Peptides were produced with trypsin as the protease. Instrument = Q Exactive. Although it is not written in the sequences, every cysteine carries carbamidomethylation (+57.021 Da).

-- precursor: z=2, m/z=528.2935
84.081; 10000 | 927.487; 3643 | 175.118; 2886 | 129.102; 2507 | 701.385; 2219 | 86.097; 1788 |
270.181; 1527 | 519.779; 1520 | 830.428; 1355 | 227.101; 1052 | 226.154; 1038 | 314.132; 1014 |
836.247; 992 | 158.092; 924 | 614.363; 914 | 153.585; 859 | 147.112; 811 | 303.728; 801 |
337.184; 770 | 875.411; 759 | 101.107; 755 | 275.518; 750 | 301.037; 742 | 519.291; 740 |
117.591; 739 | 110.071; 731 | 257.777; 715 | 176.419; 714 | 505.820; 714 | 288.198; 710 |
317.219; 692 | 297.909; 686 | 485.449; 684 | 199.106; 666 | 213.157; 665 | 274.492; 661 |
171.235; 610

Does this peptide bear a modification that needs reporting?
No, nothing to report.

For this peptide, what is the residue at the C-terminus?
R, that is, arginine.

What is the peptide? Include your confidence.
KPESPLTQR
Est. probability: 99%
Alternative assignments: none found

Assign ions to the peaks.
175.12 = y1, 614.36 = y5, 701.39 = y6, 830.43 = y7, 927.49 = y8, 226.15 = b2, 158.09 = y1-17, 337.18 = b3-18, 101.11 = a1, 519.29 = p-18^2, 519.78 = p-17^2, 314.13 = internal PES, 84.08 = Imm-K-17, 86.10 = Imm-L/I

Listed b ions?
b2.

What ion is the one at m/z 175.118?
At m/z 175.118 the ion is y1, which denotes the last residue (R), charge 1+.

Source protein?
Carbamoyltransferase (NITMOv2_0344, A0A0K2G849), residues 267 to 275.

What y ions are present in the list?
y1, y5, y6, y7 and y8.